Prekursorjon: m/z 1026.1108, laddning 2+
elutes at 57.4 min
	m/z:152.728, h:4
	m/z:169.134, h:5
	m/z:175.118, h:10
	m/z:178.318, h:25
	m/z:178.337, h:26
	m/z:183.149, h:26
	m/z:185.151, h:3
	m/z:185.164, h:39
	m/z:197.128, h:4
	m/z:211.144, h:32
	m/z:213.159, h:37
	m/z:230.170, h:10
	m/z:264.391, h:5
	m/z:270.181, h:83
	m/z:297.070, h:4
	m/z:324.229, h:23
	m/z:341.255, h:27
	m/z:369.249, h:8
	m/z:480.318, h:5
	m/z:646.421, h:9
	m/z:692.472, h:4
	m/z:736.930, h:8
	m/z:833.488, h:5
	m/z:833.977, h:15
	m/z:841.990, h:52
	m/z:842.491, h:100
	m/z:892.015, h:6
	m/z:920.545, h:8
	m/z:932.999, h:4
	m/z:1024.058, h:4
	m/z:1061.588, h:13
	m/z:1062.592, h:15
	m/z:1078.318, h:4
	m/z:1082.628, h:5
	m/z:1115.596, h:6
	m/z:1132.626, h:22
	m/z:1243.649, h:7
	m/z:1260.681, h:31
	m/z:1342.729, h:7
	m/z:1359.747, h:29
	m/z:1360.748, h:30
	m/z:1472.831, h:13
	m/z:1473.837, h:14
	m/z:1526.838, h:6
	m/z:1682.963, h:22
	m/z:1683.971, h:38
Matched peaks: y1 +R 175.118, y3 +K[TMT6plex]N 646.421, y7 1061.588, y8 +A 1132.626, y9 +Q 1260.681, y10 +V 1359.747, y11 +I 1472.831, y13 +PI 1682.963, y13++ 841.990, b2 +VL 213.159, b3 +G 270.181, b4 +V 369.249, b7 +PII 692.472, y8-NH3 1115.596, y9-NH3 1243.649, y10-NH3 1342.729, a2 185.164, a4 341.255, internal-VP-CO 169.134, internal-PI-CO 183.149, internal-VP 197.128, internal-PI 211.144, internal-PII 324.229, tag ion 230.170, y13++ iso1 842.491, y7 iso1 1062.592, y10 iso1 1360.748, y11 iso1 1473.837, y13 iso1 1683.971
Top hit: VLGVPIIVQASQAEK[TMT6plex]NR
Assignment confidence: 99%
Chemical formula: C88[13C]4H160N25[15N]O26 | Calculated mass: 2050.2102 Da | Mass error: -1.5 ppm | Intensity explained: 84% | Cleavages seen: 10 of 16 | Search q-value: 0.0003 | Protein match: RNA-binding protein 39 (RBM39, Q14498) | Residues: 218-234 | Neutral mass: 2050.207 Da | Residues the ladder does not order: V1-L2, P5-I6, S11-E14, K15-N16

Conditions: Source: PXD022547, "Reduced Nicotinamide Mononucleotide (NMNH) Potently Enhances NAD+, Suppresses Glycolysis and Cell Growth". Species sampled: Homo sapiens. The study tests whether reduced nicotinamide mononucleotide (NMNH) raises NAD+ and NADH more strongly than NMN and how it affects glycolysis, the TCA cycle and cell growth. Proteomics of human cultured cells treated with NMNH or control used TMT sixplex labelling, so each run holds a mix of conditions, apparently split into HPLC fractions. Digestion was done with trypsin. Mass spectrometer Orbitrap Fusion Lumos, fragmentation HCD.